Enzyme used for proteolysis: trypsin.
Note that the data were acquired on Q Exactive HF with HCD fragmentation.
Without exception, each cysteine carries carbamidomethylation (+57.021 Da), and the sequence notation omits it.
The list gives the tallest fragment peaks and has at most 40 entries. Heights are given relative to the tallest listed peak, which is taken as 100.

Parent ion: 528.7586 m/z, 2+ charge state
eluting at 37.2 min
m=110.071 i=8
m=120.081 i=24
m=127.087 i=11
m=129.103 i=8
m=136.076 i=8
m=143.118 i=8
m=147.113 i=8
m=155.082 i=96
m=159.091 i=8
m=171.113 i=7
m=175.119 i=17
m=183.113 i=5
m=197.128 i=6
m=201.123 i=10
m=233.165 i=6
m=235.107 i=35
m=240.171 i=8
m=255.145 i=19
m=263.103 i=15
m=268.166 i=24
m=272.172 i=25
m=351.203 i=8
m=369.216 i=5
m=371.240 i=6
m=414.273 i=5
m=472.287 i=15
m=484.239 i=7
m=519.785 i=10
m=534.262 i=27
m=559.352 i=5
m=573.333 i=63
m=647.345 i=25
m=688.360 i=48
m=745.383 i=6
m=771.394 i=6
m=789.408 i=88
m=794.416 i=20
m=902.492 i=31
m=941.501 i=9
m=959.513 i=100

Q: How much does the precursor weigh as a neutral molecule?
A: From (m/z − 1.00728) × 2 we get 1055.503 Da.

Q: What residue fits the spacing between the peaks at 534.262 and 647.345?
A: Between the peaks lies a gap of 113.083, matching leucine or isoleucine (L/I), for which the residue mass is 113.084.

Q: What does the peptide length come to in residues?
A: The peptide has 9 residues.

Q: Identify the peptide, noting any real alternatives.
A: DFFLSNASR, probability 99%

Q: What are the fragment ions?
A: 120.08 is immonium F; 175.12 is y1+; 235.11 is a2+; 263.10 is b2+; 534.26 is y5+; 647.35 is y6+; 794.42 is y7+

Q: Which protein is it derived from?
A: Calpain-1 catalytic subunit (CAPN1, Q27970), residues 465 to 473.

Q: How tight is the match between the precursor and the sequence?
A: The computed m/z is 528.7591; the error is therefore -0.9 ppm.

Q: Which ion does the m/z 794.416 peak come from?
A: What appears at m/z 794.416 is y7+, namely the last 7 residues (FLSNASR), charge 1+.